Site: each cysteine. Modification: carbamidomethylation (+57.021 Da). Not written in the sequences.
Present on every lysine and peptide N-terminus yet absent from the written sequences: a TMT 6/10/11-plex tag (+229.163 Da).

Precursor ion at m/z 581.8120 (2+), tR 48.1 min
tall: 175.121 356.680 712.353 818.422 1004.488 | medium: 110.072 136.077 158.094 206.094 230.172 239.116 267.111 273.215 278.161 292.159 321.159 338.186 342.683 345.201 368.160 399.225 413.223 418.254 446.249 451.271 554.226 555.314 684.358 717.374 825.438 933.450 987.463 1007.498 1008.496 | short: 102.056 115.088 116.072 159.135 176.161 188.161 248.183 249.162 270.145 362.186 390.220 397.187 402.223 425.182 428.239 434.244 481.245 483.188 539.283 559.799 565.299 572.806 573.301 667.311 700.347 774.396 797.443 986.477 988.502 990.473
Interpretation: DTHEIYR
Certainty: 95%
Modifications: only the fixed ones | Precursor error: +9.7 ppm | Intensity explained: 64% | Backbone bonds with an ion: 5 of 6 | Protein: Nitrilase/cyanide hydratase and apolipoprotein N-acyltransferase (Dhaf_0304, B8G0V2) | Location: 330-336 | Order not shown by the fragments: H3-E4
Peak assignments:
| m/z | ion |
|---|---|
| 102.06 | imm(E) |
| 110.07 | imm(H) |
| 136.08 | imm(Y) |
| 158.09 | y1-NH3 |
| 175.12 | y1 |
| 230.17 | cleaved tag |
| 239.12 | int. TH |
| 267.11 | int. HE |
| 321.16 | y2-NH3 |
| 338.19 | y2 |
| 345.20 | b1 |
| 356.68 | b4^2 |
| 368.16 | int. THE |
| 413.22 | b5^2 |
| 418.25 | a2 |
| 428.24 | b2-H2O |
| 434.24 | y3-NH3 |
| 446.25 | b2 |
| 451.27 | y3 |
| 481.25 | int. THEI |
| 555.31 | a3 |
| 565.30 | b3-H2O |
| 572.81 | precursor-H2O^2 |
| 573.30 | precursor-NH3^2 |
| 684.36 | a4 |
| 700.35 | y5-NH3 |
| 712.35 | b4 |
| 717.37 | y5 |
| 797.44 | a5 |
| 818.42 | y6 |
| 825.44 | b5 |
| 988.50 | b6 |

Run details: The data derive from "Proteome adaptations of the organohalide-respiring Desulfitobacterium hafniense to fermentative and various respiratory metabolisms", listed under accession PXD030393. The biological source of the sample is Desulfitobacterium hafniense DCB-2. Sample conditions: strain: DCB-2; material: cells; extract: OFF-Gel peptide fraction; fraction: 05. Protease for the digest: trypsin. The instrument was Orbitrap Fusion Lumos, and the fragmentation method was HCD.